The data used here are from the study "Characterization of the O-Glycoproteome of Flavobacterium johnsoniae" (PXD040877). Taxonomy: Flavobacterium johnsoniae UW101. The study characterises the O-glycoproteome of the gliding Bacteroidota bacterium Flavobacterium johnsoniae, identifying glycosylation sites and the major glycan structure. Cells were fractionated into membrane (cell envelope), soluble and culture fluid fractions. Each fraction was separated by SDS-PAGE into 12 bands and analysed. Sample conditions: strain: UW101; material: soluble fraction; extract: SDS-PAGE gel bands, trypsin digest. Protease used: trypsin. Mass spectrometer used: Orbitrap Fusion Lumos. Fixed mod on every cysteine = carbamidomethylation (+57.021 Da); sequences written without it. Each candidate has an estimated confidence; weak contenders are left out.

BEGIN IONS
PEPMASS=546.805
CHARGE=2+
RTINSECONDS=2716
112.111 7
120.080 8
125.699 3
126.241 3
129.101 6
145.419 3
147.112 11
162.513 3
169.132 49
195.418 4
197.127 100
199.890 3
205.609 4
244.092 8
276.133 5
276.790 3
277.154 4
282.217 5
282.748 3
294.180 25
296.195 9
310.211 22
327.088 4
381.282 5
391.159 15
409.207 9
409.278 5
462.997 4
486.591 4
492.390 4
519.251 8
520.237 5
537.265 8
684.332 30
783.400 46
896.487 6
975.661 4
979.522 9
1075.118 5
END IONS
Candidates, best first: {"[+26.0157]-IGIVFQDFK": "75%"}
Assigned peaks: 112.111 = a1; 120.080 = imm(F); 129.101 = y1-H2O; 147.112 = y1; 169.132 = a2; 197.127 = b2; 244.092 = int QD; 276.133 = int FQ; 277.154 = y2-NH3; 282.217 = a3; 294.180 = y2; 310.211 = b3; 381.282 = a4; 391.159 = int FQD; 409.207 = y3; 409.278 = b4; 519.251 = y4-H2O; 520.237 = y4-NH3; 537.265 = y4; 684.332 = y5; 783.400 = y6; 896.487 = y7